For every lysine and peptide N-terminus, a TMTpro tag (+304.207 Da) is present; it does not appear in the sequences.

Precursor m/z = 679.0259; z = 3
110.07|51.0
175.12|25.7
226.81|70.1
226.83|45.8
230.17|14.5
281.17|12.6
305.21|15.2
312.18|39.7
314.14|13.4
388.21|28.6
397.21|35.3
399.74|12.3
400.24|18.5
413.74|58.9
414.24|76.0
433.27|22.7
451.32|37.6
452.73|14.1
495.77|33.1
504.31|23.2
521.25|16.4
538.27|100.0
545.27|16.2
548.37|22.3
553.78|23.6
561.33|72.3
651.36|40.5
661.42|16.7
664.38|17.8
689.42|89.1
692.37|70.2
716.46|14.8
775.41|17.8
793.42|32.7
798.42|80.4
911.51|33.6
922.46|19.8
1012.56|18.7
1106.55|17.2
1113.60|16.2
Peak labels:
175.12: y1 +R
312.18: y2 +H
538.27: y4 +PE
651.36: y5 +L
798.42: y6 +F
911.51: y7 +L
1012.56: y8 +T
1113.60: y9 +T
433.27: b1 +Q
504.31: b2 +A
561.33: b3 +G
692.37: b4 +M
793.42: b5 +T
922.46: b6 +E
521.25: y4-NH3
775.41: b5-H2O
1106.55: b8-H2O
664.38: a4
110.07: Imm-H
305.21: tag ion
Likeliest peptide: QAGMTETTLFLPEHR (confidence 99%)
PTMs: only the fixed ones
Matched intensity: 53%
Bonds covered: 13 of 14
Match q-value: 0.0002
From protein: Phytoene synthase (pys, Q6MMB1)
Residues: 186-200
Measured neutral mass: 2034.056 Da
Residues the ladder does not order: P12-E13

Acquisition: The material is from Bdellovibrio bacteriovorus HD100. Conditions of this sample: strain: HD100 and K-12 MG1655; material: cell pellet; genotype: wild type; medium: Ca/HEPES buffer. Peptides were produced with trypsin as the protease. Data acquired on Orbitrap Fusion Lumos.